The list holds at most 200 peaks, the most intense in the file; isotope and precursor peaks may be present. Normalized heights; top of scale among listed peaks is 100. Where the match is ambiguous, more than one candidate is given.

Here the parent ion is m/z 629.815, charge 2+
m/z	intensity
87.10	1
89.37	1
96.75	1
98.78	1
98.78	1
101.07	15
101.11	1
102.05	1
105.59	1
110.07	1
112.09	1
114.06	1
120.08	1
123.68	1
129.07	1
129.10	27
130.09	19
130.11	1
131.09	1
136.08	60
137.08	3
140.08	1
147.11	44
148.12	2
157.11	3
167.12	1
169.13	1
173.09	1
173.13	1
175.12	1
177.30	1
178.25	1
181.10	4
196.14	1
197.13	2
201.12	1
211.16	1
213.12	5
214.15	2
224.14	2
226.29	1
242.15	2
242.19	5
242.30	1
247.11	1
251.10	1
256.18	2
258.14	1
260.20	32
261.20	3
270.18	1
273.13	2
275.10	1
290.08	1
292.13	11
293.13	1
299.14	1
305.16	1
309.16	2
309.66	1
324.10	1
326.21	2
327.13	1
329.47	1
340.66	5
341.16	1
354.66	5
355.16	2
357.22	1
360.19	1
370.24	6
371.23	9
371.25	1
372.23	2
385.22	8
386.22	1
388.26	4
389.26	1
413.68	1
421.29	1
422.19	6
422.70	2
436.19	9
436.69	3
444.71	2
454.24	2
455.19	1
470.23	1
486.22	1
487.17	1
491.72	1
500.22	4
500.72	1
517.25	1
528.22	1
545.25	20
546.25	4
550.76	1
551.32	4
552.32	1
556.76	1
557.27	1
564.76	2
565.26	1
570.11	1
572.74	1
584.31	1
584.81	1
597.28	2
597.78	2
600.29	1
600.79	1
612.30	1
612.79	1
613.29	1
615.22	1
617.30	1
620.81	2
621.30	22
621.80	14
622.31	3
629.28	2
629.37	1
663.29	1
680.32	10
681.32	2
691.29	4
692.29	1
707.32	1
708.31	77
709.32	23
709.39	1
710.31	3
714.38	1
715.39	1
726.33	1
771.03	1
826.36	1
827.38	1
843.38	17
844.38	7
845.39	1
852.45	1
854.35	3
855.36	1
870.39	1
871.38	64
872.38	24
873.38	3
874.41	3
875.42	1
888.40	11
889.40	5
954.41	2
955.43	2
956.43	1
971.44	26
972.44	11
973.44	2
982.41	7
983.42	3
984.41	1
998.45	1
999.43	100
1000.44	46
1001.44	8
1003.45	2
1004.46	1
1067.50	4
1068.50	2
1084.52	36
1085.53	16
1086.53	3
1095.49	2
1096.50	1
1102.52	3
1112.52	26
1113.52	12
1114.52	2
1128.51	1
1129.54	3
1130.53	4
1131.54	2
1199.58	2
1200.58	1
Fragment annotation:
* 999.43 = b7
* 708.31 = b5
* 871.38 = b6
* 136.08 = imm Y
* 1000.44 = b7 13C
* 147.11 = y1
* 1084.52 = a8
* 260.20 = y2
* 129.10 = y1-H2O
* 1112.52 = b8
* 971.44 = a7
* 872.38 = b6 13C
* 709.32 = b5 13C
* 621.30 = precursor-NH3++
* 545.25 = b4
* 130.09 = y1-NH3
* 843.38 = a6
* 1085.53 = a8 13C
* 101.07 = imm Q
* 621.80 = precursor-NH3++ 13C
* 1113.52 = b8 13C
* 292.13 = YQ internal
* 972.44 = a7 13C
* 680.32 = a5
* 436.19 = b6++
* 371.23 = y3-NH3
* 385.22 = b3
* 1001.44 = b7 13C2
* 982.41 = b7-NH3
* 844.38 = a6 13C
* 370.24 = y3-H2O
* 354.66 = b5++
* 242.19 = y2-H2O
* 388.26 = y3
* 551.32 = y4
* 500.22 = b7++
* 546.25 = b4 13C
* 691.29 = b5-NH3
* 1086.53 = a8 13C2
* 436.69 = b6++ 13C
* 854.35 = b6-NH3
* 873.38 = b6 13C2
* 137.08 = imm Y 13C
* 261.20 = y2 13C
* 622.31 = precursor-NH3++ 13C2
* 983.42 = b7-NH3 13C
* 710.31 = b5 13C2
* 1102.52 = y8
* 874.41 = y6
* 1114.52 = b8 13C2
* 214.15 = QI-CO internal
* 681.32 = a5 13C
* 273.13 = b4++
* 1095.49 = b8-NH3
* 355.16 = b5++ 13C
* 973.44 = a7 13C2
* 620.81 = precursor-H2O++
* 148.12 = y1 13C
* 256.18 = b2
* 372.23 = y3-NH3 13C
* 1003.45 = y7
* 242.15 = QI internal
* 1096.50 = b8-NH3 13C
* 692.29 = b5-NH3 13C
* 557.27 = b8++ 13C
* 130.11 = y1-H2O 13C
* 528.22 = b4-NH3
* 556.76 = b8++
* 714.38 = y5
* 500.72 = b7++ 13C
* 455.19 = YYQ internal
* 517.25 = a4
* 615.22 = C[+57.0215]YYQ internal
* 293.13 = YQ internal 13C
* 299.14 = YY-CO internal
* 386.22 = b3 13C
* 327.13 = YY internal
* 1004.46 = y7 13C
* 131.09 = y1-NH3 13C
* 875.42 = y6 13C
* 112.09 = imm R-NH3
* 715.39 = y5 13C
* 389.26 = y3 13C
* 357.22 = a3
* 101.11 = imm K
* 487.17 = C[+57.0215]YY internal
* 371.25 = y3-H2O 13C
* 552.32 = y4 13C
* 324.10 = C[+57.0215]Y internal
* 845.39 = a6 13C2
* 102.05 = imm E
* 290.08 = EC[+57.0215] internal
Proposed peptide: RVEC[+57.0215]YYQIK (confident)
Matched intensity: 88% | Stretches of unproven order: none

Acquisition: Sample origin: Prevotella intermedia ATCC 25611 = DSM 20706. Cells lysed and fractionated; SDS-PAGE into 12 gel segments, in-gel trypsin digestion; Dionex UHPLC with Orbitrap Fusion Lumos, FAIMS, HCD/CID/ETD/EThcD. Experimental condition: strain: ATCC 25611. Proteolysis: trypsin. Instrument = Orbitrap Fusion Lumos.